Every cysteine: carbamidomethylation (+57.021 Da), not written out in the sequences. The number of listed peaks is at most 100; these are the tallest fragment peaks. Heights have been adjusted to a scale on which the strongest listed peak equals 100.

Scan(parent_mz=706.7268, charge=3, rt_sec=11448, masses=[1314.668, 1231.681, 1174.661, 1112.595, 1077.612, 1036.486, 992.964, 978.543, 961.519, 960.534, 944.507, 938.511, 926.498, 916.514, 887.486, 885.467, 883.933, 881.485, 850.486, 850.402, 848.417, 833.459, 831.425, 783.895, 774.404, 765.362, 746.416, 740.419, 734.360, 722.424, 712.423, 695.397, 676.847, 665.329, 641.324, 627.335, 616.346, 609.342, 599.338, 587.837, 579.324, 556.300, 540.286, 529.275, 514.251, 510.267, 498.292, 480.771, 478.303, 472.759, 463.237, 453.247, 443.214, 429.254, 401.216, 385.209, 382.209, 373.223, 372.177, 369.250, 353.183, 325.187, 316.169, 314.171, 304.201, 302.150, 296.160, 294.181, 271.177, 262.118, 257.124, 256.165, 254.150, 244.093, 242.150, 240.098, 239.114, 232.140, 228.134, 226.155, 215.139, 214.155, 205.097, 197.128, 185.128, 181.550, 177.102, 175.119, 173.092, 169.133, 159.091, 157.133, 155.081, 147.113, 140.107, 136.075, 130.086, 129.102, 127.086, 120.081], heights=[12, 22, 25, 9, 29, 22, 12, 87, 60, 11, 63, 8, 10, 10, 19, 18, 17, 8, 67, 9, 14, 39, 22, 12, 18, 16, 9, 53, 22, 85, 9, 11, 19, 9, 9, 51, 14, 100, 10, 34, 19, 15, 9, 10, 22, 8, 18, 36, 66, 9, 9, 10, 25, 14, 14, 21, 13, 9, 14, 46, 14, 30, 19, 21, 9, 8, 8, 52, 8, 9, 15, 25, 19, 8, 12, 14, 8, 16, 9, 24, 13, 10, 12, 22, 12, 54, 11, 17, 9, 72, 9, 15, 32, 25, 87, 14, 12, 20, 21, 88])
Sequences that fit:
- IAK(prop)EEIFGPVQQIMK(prop)FK (confidence 90%)
PTMs: propionylation on K3 and propionylation on K15
Elemental formula: C100H160N22O26S
Calculated mass: 2117.1595 Da
Mass error: -0.4 ppm
Explained intensity: 71%
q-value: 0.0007
Protein match: Aldehyde dehydrogenase 1A1 (ALDH1A1, P00352)
Location: 396-412
Neutral mass: 2117.159 Da
Order not fixed by the main ion series: I1-A2
Marked peaks: 120.081 = F immonium | 127.086 = internal-GP-CO | 129.102 = y1-H2O | 130.086 = y1-NH3 | 147.113 = y1 | 155.081 = internal-GP | 157.133 = a2 | 169.133 = internal-PV-CO | 177.102 = internal-FG-CO | 185.128 = b2 | 197.128 = internal-PV | 205.097 = internal-FG | 214.155 = internal-QI-CO | 228.134 = internal-VQ | 242.150 = internal-QI | 254.150 = internal-GPV | 256.165 = internal-AK(prop) | 257.124 = internal-QQ | 294.181 = y2 | 302.150 = internal-FGP | 314.171 = b5^2 | 316.169 = internal-MK(prop) | 325.187 = internal-PVQ | 369.250 = b3 | 372.177 = internal-EEI | 382.209 = internal-GPVQ | 385.209 = internal-AK(prop)E | 401.216 = internal-FGPV | 429.254 = internal-IMK(prop) | 443.214 = internal-K(prop)EE | 453.247 = internal-PVQQ | 463.237 = internal-MK(prop)F | 472.759 = b8^2 | 478.303 = y3 | 498.292 = b4 | 514.251 = internal-AK(prop)EE | 556.300 = internal-K(prop)EEI | 579.324 = y9-NH3^2 | 587.837 = y9^2 | 599.338 = a5 | 609.342 = y4 | 616.346 = y10^2 | 627.335 = b5 | 712.423 = a6 | 722.424 = y5 | 740.419 = b6 | 746.416 = y12^2 | 833.459 = y6-NH3 | 850.486 = y6 | 887.486 = b7 | 916.514 = a8 | 926.498 = b8-H2O | 944.507 = b8 | 961.519 = y7-NH3 | 978.543 = y7 | 1077.612 = y8 | 1174.661 = y9 | 1231.681 = y10

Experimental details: Species listed for the study: Escherichia coli and Homo sapiens. Experimental condition: strain: A549; material: cells; treatment: no fixation; dose: 1 mM labeling reagent; time: 30 min labeling; medium: Ham's F-12K with 10% FBS. For digestion, trypsin was used. The instrument in this experiment was Orbitrap Eclipse; ions were fragmented by HCD.